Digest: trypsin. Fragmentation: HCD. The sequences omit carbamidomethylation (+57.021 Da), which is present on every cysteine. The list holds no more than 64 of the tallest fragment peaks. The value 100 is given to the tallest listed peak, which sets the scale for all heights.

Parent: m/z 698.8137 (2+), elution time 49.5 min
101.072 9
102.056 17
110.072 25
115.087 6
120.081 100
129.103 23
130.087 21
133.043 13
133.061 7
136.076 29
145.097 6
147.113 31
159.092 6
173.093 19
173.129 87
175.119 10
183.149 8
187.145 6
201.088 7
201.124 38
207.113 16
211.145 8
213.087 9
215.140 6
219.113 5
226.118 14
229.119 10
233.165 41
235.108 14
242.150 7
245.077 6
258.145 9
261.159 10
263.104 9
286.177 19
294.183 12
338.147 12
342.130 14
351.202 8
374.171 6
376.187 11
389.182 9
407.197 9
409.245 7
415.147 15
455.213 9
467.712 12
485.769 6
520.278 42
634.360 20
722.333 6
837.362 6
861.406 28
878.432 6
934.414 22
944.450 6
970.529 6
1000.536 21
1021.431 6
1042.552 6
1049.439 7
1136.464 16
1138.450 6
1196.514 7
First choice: LFDCPDELMEK
Estimated confidence: high
Modifications: only the fixed ones | Calculated monoisotopic mass: 1395.6050 Da | Precursor mass error: +5.6 ppm | Bonds covered: 6 of 10 | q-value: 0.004 | Neutral mass: 1395.613 Da | Residues the ladder does not order: L1-F2, P5-E7, M9-E10
Fragment ions: 102.056 -> immonium E; 120.081 -> immonium F; 129.103 -> y1-H2O; 130.087 -> y1-NH3; 133.043 -> immonium C(cam); 147.113 -> y1; 233.165 -> a2; 258.145 -> y2-H2O; 261.159 -> b2; 342.130 -> internal PDE; 374.171 -> y6-NH3^2+; 376.187 -> b3; 389.182 -> y3-H2O; 407.197 -> y3; 455.213 -> internal PDEL; 520.278 -> y4; 861.406 -> y7; 1021.431 -> y8; 1136.464 -> y9